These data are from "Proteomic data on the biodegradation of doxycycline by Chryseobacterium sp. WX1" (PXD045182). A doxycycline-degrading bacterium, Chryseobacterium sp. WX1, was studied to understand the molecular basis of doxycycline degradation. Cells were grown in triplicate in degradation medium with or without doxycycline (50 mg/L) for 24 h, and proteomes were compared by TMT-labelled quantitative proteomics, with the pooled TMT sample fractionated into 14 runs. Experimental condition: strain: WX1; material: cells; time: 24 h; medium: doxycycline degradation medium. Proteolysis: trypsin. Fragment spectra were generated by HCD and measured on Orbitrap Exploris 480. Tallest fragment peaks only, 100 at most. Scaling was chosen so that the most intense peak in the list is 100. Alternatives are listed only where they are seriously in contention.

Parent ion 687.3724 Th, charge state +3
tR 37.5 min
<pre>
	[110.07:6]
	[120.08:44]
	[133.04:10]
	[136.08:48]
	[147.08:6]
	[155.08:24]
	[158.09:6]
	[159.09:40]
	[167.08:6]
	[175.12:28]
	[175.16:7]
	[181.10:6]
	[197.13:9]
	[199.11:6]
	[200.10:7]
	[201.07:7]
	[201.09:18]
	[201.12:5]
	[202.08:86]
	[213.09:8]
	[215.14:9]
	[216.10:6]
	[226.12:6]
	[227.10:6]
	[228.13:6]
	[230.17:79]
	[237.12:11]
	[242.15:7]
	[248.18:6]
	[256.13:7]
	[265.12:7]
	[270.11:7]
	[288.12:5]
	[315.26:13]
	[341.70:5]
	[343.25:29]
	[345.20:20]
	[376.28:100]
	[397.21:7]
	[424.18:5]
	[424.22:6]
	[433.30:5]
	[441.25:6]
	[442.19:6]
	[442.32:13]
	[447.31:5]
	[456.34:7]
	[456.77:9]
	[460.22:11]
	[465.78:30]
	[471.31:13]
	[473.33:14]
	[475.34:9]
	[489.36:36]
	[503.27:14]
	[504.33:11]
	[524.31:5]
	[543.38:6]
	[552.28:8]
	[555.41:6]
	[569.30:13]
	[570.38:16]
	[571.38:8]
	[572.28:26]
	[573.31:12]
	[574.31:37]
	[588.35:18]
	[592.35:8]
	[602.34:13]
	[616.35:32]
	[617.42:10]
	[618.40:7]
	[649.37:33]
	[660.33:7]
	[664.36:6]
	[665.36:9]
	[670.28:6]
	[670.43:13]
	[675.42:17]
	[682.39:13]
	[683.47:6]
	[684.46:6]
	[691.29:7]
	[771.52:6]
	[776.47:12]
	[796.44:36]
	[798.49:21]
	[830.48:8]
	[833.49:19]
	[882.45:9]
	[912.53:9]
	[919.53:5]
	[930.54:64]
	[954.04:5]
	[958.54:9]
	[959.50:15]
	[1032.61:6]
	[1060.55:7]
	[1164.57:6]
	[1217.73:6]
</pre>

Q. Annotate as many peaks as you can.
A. 216.10 [int(GTG)], 230.17 [intact tag], 242.15 [b2], 256.13 [int(PGT)], 270.11 [int(TGE-H2O)], 288.12 [int(TGE)], 376.28 [y1], 424.22 [b4-NH3], 441.25 [b4], 442.19 [int(PGTGE)], 456.77 [y7-H2O 2+], 465.78 [y7 2+], 489.36 [y2], 552.28 [b6-NH3], 569.30 [b6], 618.40 [y3], 665.36 [b7-NH3], 675.42 [y4], 682.39 [b7], 776.47 [y5], 833.49 [y6], 882.45 [b9-H2O], 912.53 [y7-H2O], 930.54 [y7]

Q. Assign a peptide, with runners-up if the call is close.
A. QIAQAGLMSMVPGTGEIK(+229.16)
Probability: 99%
Close rivals: n/a

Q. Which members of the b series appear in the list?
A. b2, b4, b6 and b7.

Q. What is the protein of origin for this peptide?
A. Peptidoglycan glycosyltransferase (EG352_15760, A0A4U8W0J2, Chryseobacterium indologenes), residues 434 to 451; number of other genes with the same peptide: 1.

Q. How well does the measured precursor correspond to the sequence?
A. Calculated m/z: 687.3742; error: -2.7 ppm.

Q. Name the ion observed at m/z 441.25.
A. The ion b4 accounts for m/z 441.25: the first 4 residues (QIAQ), charge 1+.